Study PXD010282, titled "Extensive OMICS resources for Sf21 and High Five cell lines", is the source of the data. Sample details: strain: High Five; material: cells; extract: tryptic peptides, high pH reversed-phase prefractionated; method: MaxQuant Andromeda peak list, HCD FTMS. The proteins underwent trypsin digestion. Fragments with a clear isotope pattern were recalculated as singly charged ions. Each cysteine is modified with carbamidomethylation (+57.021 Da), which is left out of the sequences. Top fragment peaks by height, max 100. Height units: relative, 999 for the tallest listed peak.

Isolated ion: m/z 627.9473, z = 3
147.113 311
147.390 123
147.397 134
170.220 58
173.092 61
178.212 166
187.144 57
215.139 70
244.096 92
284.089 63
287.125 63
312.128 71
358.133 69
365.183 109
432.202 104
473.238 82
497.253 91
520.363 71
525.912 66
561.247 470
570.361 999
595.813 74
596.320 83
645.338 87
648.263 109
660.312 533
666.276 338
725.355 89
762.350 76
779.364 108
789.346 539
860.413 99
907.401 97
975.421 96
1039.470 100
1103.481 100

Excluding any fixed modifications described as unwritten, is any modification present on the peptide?
Yes. The peptide carries the following: oxidation on M2 and dioxidation on W15.

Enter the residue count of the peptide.
Residue count: 16.

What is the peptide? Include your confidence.
RM[+15.9949]GAEVEADQLGDEW[+31.9898]K [90%]

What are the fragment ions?
147.11	y1
365.18	y2
432.20	b4
561.25	b5
596.32	b6-CH4SO
648.26	y5-H2O
660.31	b6
666.28	y5
725.36	b7-CH4SO
779.36	y6
789.35	b7
975.42	b9
1103.48	b10

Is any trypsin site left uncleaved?
The sequence shows 1: after R1.